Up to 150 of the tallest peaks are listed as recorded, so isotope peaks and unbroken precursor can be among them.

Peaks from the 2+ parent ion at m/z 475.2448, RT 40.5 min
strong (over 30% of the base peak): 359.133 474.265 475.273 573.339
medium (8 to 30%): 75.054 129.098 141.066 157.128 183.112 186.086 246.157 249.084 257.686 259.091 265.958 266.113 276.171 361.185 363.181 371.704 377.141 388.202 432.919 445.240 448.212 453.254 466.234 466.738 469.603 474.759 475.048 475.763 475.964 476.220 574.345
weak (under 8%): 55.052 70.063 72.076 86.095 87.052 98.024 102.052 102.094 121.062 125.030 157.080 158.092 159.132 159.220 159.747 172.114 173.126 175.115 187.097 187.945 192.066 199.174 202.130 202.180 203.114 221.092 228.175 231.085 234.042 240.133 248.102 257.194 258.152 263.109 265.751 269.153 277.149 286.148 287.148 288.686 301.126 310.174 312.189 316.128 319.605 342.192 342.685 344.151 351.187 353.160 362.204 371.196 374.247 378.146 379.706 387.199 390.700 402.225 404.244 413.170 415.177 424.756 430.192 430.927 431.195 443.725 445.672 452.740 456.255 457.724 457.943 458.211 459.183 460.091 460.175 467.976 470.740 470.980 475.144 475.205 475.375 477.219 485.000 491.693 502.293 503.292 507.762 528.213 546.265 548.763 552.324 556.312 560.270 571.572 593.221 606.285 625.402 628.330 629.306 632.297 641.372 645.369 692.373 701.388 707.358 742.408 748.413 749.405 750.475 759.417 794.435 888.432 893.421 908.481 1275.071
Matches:
1) (fo)-YGQVIDAR, 90%
PTMs: formylation on the N-terminus
Theoretical neutral mass: 948.4665 Da
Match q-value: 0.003
Observed mass: 948.475 Da
Residues the ladder does not order: V4-I5, A7-R8
Assignments:
y2+: 246.157
y3+: 361.185
y5+: 573.339
y6+: 701.388
y7++: 379.706
b1+: 192.066
b2+: 249.084
b3+: 377.141
y1-NH3+: 158.092
y3-NH3+: 344.151
y4-H2O+: 456.255
y5-NH3+: 556.312
y6-H2O++: 342.192
y6-NH3++: 342.685
y7-NH3++: 371.196
b3-H2O+: 359.133
b4-H2O+: 458.211
b4-NH3+: 459.183
a2+: 221.092
parent-H2O++: 466.234
imm(L/I): 86.095
b3+ isotope: 378.146
parent-H2O++ isotope: 466.738
y5+ isotope: 574.345

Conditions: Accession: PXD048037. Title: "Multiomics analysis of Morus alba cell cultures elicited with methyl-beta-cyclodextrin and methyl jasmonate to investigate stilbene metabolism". Sampled organism(s): Morus alba. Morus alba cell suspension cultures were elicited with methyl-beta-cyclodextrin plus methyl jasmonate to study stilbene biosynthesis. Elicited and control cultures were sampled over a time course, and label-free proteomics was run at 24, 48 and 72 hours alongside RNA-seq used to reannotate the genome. Conditions of this sample: material: suspension culture cells; extract: total protein, phenol extraction, tryptic digest. Peptides were generated by digestion with trypsin. The measurements used 6550 iFunnel Q-TOF LC/MS as the mass spectrometer and CID for fragmentation.